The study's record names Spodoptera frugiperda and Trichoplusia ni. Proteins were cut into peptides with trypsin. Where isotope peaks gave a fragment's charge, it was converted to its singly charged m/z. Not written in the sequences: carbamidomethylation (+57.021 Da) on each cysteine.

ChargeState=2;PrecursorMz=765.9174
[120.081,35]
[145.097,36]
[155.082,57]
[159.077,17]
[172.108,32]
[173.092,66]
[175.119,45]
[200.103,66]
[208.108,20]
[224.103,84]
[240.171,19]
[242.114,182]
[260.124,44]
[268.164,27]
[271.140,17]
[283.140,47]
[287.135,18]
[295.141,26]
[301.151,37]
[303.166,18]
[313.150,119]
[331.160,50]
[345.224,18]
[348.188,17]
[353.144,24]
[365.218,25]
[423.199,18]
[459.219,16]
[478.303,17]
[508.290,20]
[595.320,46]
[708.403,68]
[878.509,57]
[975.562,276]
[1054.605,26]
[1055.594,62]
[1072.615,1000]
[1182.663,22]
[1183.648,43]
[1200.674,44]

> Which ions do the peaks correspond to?
175.119 → y(1) +R
345.224 → y(3) +GL
508.290 → y(4) +Y
595.320 → y(5) +S
708.403 → y(6) +L
878.509 → y(8) +GI
975.562 → y(9) +P
1072.615 → y(10) +P
1200.674 → y(11) +Q
159.077 → b(2) +AS
260.124 → b(3) +T
331.160 → b(4) +A
459.219 → b(5) +Q
1054.605 → y(10)-H2O
1055.594 → y(10)-NH3
1182.663 → y(11)-H2O
1183.648 → y(11)-NH3
242.114 → b(3)-H2O
313.150 → b(4)-H2O
303.166 → a(4)
145.097 → int TA-CO
155.082 → int PG
172.108 → int AQ-CO
173.092 → int TA
200.103 → int AQ
268.164 → int PGI
283.140 → int TAQ-H2O
301.151 → int TAQ
365.218 → int PPGI
478.303 → int PPGIL

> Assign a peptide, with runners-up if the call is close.
ASTAQPPGILSYGLR (confidence 0.99)

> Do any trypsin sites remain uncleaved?
No site was missed.

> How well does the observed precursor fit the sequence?
The calculated m/z equals 765.9174; accordingly, the error equals 0.0 ppm.

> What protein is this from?
Protein purity of essence isoform X1 (LOC118262946, A0A9R0DUV4, Spodoptera frugiperda), residues 2703 to 2717; it is shared, with other genes numbering 1.